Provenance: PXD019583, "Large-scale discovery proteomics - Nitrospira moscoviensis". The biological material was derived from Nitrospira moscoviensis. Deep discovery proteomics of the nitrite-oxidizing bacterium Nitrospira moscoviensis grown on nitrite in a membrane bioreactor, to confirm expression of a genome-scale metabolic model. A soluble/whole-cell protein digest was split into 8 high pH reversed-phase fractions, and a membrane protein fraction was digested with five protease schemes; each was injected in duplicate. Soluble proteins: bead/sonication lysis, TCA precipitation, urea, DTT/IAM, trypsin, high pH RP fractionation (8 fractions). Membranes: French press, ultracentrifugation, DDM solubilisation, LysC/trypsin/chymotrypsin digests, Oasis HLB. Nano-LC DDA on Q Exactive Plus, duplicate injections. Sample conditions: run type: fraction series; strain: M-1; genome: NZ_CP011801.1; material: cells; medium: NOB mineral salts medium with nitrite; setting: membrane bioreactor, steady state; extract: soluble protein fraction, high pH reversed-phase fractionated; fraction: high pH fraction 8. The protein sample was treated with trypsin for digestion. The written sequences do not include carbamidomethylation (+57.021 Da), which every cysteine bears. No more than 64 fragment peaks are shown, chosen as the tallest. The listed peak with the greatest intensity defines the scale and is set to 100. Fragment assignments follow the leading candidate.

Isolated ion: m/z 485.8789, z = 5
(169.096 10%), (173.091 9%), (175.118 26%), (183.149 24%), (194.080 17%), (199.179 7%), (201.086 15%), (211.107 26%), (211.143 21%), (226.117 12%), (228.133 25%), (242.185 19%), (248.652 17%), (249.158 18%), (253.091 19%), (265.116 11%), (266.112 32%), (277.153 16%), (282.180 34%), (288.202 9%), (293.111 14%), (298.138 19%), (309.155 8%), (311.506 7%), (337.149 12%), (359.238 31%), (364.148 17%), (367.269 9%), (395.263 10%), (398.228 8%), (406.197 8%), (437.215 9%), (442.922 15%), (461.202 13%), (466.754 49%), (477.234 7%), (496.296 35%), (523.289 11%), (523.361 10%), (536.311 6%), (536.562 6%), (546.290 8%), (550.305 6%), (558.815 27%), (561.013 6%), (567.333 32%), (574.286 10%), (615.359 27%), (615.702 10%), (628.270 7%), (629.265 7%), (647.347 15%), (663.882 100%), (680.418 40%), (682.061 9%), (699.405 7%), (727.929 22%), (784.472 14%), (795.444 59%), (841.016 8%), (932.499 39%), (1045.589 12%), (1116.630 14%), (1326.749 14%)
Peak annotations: {"y1 +R": 175.118, "y2 +I": 288.202, "y3 +A": 359.238, "y4 +H": 496.296, "y4^2": 248.652, "y5 +A": 567.333, "y6 +L": 680.418, "y7 +D": 795.444, "y7^2": 398.228, "y8 +H": 932.499, "y8^2": 466.754, "y8^3": 311.506, "y9 +L": 1045.589, "y9^2": 523.289, "y10 +A": 1116.630, "y10^2": 558.815, "y11^2 +L": 615.359, "y12 +P": 1326.749, "y12^2": 663.882, "y12^3": 442.922, "y13^2 +K": 727.929, "y14^2 +L": 784.472, "y15^2 +L": 841.016, "y15^3": 561.013, "y18^3 +AEY": 682.061, "b2 +VQ": 228.133, "b10^2": 550.305, "b2-NH3": 211.107, "internal PA": 169.096, "internal AE-CO": 173.091, "internal PL-CO": 183.149, "internal AE": 201.086, "internal PL": 211.143, "internal GPA": 226.117, "internal LK": 242.185, "internal YL-CO": 249.158, "internal HD": 253.091, "internal EY-CO": 265.116, "internal YL": 277.153, "internal PLA": 282.180, "internal EY": 293.111, "internal PAE": 298.138, "internal AEY": 364.148, "internal PLAL": 395.263, "internal EYL": 406.197, "internal ALHD": 437.215, "internal PAEY": 461.202, "internal AEYL": 477.234, "internal PAEYL": 574.286, "internal PLALHD": 647.347}
Best match: VQGPAEYLLKPLALHDLAHAIR
Assignment confidence: 99%
PTMs: none
Formula: C112H181N31O29
Backbone bonds with an ion: 17 of 21
Source protein: histidine kinase (NITMOv2_0173, A0A0K2G6N9)
Taxon: Nitrospira moscoviensis
Precursor neutral mass: 2424.358 Da